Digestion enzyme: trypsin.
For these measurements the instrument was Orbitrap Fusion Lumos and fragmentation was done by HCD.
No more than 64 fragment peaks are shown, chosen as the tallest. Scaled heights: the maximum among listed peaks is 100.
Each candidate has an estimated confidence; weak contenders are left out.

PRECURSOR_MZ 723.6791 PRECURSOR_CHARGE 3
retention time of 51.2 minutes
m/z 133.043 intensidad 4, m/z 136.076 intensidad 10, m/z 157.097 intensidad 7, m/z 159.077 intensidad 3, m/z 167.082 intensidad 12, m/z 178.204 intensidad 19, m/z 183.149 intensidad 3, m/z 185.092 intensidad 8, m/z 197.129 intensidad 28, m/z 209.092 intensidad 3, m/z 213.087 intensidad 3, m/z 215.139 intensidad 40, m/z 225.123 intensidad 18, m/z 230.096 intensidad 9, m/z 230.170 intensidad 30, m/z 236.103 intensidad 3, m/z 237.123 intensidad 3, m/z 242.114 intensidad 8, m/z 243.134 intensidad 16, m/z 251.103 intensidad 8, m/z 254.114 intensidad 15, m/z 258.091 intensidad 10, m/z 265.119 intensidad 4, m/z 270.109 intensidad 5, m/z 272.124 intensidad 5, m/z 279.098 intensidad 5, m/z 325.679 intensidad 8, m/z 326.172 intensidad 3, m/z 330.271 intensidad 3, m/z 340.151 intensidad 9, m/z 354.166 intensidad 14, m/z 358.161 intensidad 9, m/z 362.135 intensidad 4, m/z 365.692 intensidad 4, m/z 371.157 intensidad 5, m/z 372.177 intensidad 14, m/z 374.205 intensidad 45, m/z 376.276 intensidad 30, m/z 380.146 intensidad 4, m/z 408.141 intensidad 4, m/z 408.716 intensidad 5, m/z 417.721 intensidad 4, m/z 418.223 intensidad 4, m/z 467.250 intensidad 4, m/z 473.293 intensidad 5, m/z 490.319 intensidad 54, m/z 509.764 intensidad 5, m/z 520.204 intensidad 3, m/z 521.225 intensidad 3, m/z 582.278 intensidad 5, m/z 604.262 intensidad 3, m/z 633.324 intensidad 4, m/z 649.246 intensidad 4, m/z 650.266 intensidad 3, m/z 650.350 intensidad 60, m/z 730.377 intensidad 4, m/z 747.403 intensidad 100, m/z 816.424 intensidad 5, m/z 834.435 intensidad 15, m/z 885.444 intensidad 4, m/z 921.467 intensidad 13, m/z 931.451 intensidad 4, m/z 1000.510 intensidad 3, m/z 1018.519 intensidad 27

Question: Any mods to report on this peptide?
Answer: Yes, record carbamidomethylation on C15 and a TMT 6/10/11-plex tag on K17.

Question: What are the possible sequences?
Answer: EIEIDYTGTEPSSPC[+57.0215]NK[+229.1629], firm, 99%

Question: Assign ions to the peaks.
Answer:
y4	747.403
y3	650.350
y2	490.319
y4^2	374.205
a2	215.139
whole tag	230.170
y1	376.276
y7	1018.519
b2-H2O	225.123
b2	243.134
y5	834.435
int. PSS-H2O	254.114
b3-H2O	354.166
b3	372.177
y6	921.467
int. PS-H2O	167.082
imm. Y	136.076
int. PC[+57.0215]	258.091
int. PC[+57.0215]-CO	230.096
int. EID	358.161
int. EID-H2O	340.151
int. PS	185.092
int. DY-CO	251.103
y3^2	325.679
int. PS-CO	157.097
y5-H2O	816.424
y5-H2O^2	408.716
y7^2	509.764
y2-NH3	473.293
int. PSS	272.124
b5-H2O	582.278
int. DY	279.098
int. YT	265.119
y3-NH3	633.324
int. DYT	380.146
y5^2	417.721
int. DYT-H2O	362.135
b4-H2O	467.250
y4-NH3	730.377
y4-NH3^2	365.692
imm. C(cam)	133.043
y7-H2O	1000.510
int. YT-CO	237.123
int. EIDY	521.225
int. TG	159.077

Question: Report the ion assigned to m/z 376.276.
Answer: The ion y1 gives the peak at m/z 376.276; it corresponds to the last residue (K), charge 1+.

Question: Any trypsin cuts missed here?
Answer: No missed sites.

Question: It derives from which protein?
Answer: Cell cycle control protein 50A (Tmem30a, Q8VEK0), residues 77 to 93.